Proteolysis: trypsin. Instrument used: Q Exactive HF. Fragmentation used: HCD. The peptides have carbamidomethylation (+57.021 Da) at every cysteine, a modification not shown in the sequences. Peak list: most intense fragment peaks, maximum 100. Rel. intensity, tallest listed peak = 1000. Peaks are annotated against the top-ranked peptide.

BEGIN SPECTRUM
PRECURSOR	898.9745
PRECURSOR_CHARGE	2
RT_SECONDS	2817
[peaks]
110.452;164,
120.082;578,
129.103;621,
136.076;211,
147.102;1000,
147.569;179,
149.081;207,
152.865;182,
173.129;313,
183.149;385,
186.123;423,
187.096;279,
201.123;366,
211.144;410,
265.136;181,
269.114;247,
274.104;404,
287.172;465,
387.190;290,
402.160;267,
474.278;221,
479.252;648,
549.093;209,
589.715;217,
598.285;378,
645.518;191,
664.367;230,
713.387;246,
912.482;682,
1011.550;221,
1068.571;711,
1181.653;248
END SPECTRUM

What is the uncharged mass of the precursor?
The value is 1795.934 Da, the product of (m/z − 1.00728) and 2.

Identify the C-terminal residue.
Tyrosine (Y).

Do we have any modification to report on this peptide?
No, there is none to report.

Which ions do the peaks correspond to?
269.114 is y2 +SY, 479.252 is y4 +PL, 664.367 is y6 +GK, 912.482 is y8 +FT, 1011.550 is y9 +V, 1068.571 is y10 +G, 1181.653 is y11 +I, 201.123 is b2 +LS, 387.190 is b4 +GE, 598.285 is b6-H2O, 173.129 is a2, 183.149 is int PL-CO, 186.123 is int GK, 211.144 is int PL, 274.104 is int SGE, 287.172 is int TGK, 402.160 is int SGEQ, 120.082 is imm(F), 136.076 is imm(Y)

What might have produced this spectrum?
1) LSGEQTIGVFTGKPLSY - very strong

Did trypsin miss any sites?
No, none.

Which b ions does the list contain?
b2 and b4.

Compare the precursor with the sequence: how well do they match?
The m/z calculates to 898.9751, so the error is -0.6 ppm.

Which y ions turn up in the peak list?
y2, y4, y6, y8, y9, y10 and y11.